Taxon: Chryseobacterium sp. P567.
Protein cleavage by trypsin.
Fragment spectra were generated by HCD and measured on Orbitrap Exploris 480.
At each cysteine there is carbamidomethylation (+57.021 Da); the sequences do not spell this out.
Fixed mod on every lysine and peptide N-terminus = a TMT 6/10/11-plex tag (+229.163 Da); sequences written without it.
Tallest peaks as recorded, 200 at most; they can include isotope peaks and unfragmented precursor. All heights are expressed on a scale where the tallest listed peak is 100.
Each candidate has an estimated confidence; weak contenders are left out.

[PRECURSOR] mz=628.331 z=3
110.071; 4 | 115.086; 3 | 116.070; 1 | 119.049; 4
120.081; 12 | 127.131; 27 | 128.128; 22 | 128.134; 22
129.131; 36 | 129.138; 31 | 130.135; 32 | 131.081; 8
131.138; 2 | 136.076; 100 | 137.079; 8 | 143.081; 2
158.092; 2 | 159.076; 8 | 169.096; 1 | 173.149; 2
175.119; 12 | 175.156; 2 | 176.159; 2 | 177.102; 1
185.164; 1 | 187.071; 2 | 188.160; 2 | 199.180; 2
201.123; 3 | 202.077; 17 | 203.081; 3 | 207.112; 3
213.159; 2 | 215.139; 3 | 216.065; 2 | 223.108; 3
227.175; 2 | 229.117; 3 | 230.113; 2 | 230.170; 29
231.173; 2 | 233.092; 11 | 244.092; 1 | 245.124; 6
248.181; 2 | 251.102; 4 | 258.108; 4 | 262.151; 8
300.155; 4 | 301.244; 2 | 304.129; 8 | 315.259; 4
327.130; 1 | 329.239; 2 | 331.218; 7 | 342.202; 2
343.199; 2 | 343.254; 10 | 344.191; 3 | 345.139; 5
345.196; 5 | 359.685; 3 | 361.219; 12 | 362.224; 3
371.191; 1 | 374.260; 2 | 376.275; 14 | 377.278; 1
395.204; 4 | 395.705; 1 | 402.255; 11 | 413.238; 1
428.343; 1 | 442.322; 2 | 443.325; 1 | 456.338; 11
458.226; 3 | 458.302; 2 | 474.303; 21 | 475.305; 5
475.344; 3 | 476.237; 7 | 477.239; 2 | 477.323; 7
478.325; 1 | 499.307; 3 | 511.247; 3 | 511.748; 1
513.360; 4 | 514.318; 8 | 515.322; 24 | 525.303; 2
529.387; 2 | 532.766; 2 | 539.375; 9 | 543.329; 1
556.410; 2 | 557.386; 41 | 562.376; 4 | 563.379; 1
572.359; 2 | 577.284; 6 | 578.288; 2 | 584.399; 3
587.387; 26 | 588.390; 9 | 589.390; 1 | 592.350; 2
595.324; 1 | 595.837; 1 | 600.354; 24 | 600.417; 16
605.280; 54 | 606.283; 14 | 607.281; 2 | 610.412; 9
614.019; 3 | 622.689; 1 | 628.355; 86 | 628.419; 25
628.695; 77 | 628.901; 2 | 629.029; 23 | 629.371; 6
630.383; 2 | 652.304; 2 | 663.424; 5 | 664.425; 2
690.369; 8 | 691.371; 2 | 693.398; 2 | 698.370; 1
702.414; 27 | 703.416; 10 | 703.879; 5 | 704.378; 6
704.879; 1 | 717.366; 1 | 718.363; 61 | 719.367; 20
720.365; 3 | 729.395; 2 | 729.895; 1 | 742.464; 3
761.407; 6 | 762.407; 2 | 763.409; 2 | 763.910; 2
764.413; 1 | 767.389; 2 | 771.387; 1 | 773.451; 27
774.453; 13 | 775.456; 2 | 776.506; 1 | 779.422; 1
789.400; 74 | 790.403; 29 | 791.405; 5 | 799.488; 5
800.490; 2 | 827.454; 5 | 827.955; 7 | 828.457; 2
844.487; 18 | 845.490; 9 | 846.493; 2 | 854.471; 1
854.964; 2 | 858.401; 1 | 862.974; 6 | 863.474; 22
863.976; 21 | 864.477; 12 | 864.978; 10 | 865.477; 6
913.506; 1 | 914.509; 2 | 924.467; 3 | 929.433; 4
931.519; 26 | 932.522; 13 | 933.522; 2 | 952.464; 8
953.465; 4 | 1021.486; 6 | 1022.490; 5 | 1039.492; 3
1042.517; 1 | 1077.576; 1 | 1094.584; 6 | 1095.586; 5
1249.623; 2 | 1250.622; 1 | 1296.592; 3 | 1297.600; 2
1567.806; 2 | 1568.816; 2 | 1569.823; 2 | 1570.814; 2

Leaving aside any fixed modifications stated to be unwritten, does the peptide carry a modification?
Negative.

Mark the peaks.
115.086 (int AA-CO); 127.131 (reporter ion); 128.128 (reporter ion); 128.134 (reporter ion); 129.131 (reporter ion); 129.138 (reporter ion); 130.135 (reporter ion); 131.081 (int SA-CO); 131.138 (reporter ion); 136.076 (immonium Y); 137.079 (immonium Y isotope); 143.081 (int AA); 158.092 (y1-NH3); 159.076 (int SA); 175.119 (y1); 185.164 (int IV-CO); 187.071 (int AD); 199.180 (int II-CO); 201.123 (int DI-CO); 213.159 (int IV); 223.108 (int YS-CO); 227.175 (int II); 229.117 (int DI); 230.113 (int SAA); 230.170 (intact tag); 231.173 (intact tag isotope); 233.092 (int YS-H2O); 245.124 (y2-NH3); 251.102 (int YS); 258.108 (int AAD); 262.151 (y2); 300.155 (int ADI); 342.202 (int DII); 343.199 (y6-NH3^2+); 344.191 (y3-NH3); 345.139 (int SAAD); 345.196 (b1); 361.219 (y3); 362.224 (y3 isotope); 371.191 (int AADI); 413.238 (int ADII); 458.226 (b2-H2O); 474.303 (y4); 475.305 (y4 isotope); 476.237 (b2); 477.239 (b2 isotope); 577.284 (a3); 578.288 (a3 isotope); 587.387 (y5); 588.390 (y5 isotope); 589.390 (y5 2nd isotope); 605.280 (b3); 606.283 (b3 isotope); 607.281 (b3 2nd isotope); 690.369 (a4); 691.371 (a4 isotope); 702.414 (y6); 703.416 (y6 isotope); 704.378 (y13^2+); 704.879 (y13^2+ isotope); 718.363 (b4); 719.367 (b4 isotope); 720.365 (b4 2nd isotope); 761.407 (a5); 762.407 (a5 isotope); 771.387 (b5-H2O); 773.451 (y7); 774.453 (y7 isotope); 775.456 (y7 2nd isotope); 789.400 (b5); 790.403 (b5 isotope); 791.405 (b5 2nd isotope); 827.454 (y8-NH3); 828.457 (y8-NH3 isotope); 844.487 (y8); 845.490 (y8 isotope); 846.493 (y8 2nd isotope); 913.506 (y9-H2O); 924.467 (a6); 931.519 (y9); 932.522 (y9 isotope); 933.522 (y9 2nd isotope); 952.464 (b6); 953.465 (b6 isotope); 1021.486 (b7-H2O); 1022.490 (b7-H2O isotope); 1039.492 (b7); 1094.584 (y10); 1095.586 (y10 isotope); 1296.592 (b10); 1297.600 (b10 isotope)

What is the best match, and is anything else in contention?
DMELAYSAADIIVSR [0.99]
Probable co-eluting peptide: TLQGLGFNEVMNNSLTSVK (4+, m/z 628.35): 376.275 (y1); 475.344 (y2); 562.376 (y3); 572.359 (b3); 663.424 (y4); 742.464 (b5); 776.506 (y5); 799.488 (b6)